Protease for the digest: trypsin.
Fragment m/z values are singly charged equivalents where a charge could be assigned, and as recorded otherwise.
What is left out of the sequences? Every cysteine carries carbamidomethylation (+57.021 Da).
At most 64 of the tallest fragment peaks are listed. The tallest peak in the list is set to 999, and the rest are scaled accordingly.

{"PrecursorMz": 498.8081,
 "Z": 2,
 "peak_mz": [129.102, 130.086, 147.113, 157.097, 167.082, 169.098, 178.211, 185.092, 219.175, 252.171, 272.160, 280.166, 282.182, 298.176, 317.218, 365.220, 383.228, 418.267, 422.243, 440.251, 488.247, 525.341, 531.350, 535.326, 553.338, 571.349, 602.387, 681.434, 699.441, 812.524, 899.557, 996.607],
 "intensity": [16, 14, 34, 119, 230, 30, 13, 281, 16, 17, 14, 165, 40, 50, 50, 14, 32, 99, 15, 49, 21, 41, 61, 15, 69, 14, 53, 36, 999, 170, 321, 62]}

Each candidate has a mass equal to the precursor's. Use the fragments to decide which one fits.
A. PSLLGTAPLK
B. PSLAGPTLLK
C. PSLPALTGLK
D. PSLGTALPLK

Choose C, PSLPALTGLK. Matches (b and y ions) = 6 for A, 6 for B, 10 for C and 6 for D.

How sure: firm
Peak annotations: 129.102 (y1-H2O) | 130.086 (y1-NH3) | 147.113 (y1) | 157.097 (a2) | 167.082 (b2-H2O) | 169.098 (int(PA)) | 185.092 (b2) | 272.160 (int(LTG)) | 280.166 (b3-H2O) | 282.182 (int(LPA)) | 298.176 (b3) | 317.218 (y3) | 383.228 (int(PALT)) | 418.267 (y4) | 440.251 (int(PALTG)) | 531.350 (y5) | 553.338 (int(PALTGL)) | 602.387 (y6) | 681.434 (y7-H2O) | 699.441 (y7) | 812.524 (y8) | 899.557 (y9) | 996.607 (prec)